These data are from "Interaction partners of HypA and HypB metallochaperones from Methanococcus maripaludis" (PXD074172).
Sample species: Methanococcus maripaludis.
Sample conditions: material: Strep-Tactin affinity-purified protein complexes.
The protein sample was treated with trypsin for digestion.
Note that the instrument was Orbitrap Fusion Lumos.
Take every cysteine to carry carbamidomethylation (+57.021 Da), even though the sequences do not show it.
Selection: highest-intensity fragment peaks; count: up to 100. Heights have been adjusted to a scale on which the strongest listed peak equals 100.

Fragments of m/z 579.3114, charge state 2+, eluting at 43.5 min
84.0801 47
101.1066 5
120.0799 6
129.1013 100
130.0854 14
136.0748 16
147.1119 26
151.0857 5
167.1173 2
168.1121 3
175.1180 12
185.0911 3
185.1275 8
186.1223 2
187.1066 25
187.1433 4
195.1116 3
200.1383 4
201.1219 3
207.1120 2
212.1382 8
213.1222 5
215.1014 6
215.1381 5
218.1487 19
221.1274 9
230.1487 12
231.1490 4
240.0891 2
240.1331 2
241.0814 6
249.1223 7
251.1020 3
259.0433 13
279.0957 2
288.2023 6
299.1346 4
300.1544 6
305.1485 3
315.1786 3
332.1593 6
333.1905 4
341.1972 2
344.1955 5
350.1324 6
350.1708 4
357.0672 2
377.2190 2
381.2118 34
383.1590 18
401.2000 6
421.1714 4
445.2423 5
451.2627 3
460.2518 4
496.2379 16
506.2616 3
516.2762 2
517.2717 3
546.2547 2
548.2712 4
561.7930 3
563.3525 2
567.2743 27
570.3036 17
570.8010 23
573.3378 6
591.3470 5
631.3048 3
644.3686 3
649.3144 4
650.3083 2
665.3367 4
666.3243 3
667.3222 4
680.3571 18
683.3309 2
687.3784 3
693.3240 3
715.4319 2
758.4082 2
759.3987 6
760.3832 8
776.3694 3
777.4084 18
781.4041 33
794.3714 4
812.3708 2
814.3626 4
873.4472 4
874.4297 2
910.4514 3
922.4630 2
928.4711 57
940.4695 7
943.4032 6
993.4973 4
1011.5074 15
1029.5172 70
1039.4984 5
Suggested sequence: KTFTIADYAK - 99%
Modifications: none; Monoisotopic mass: 1156.6128 Da; Error: -4.0 ppm; Intensity explained: 76%; Bonds covered: 9 of 9; Protein: S-layer protein (TIGR01564 family) (HNP90_001164, A0A7J9PGB5); Protein positions: 416-425; Termini: one end was not made by the enzyme
Peak labels: y1-H2O at 129.1013; y9 at 1029.5172; y8 at 928.4711; K-NH3 immonium at 84.0801; y3 at 381.2118; y7 at 781.4041; y5 at 567.2743; y1 at 147.1119; prec-NH3^2 at 570.8010; y2 at 218.1487; b7 at 777.4084; y6 at 680.3571; prec-H2O^2 at 570.3036; Y immonium at 136.0748; y4 at 496.2379; b9 at 1011.5074; y1-NH3 at 130.0854; b2 at 230.1487; TF-CO internal at 221.1274; b7-NH3 at 760.3832; IA internal at 185.1275; b2-H2O at 212.1382; TF internal at 249.1223; b8 at 940.4695; TFT-H2O internal at 332.1593; ADY internal at 350.1324; IAD internal at 300.1544; F immonium at 120.0799; TIAD internal at 401.2000; b7-H2O at 759.3987; b5-H2O at 573.3378; b2-NH3 at 213.1222; b5 at 591.3470; TI internal at 215.1381; a1 at 101.1066; y2-H2O at 200.1383; b4-H2O at 460.2518; TFT internal at 350.1708; TI-CO internal at 187.1433; ADYA internal at 421.1714; b9-H2O at 993.4973; b9^2 at 506.2616; DY-CO internal at 251.1020; b6-H2O at 644.3686; y2-NH3 at 201.1219; b3 at 377.2190; a5 at 563.3525; DY internal at 279.0957; b8-H2O at 922.4630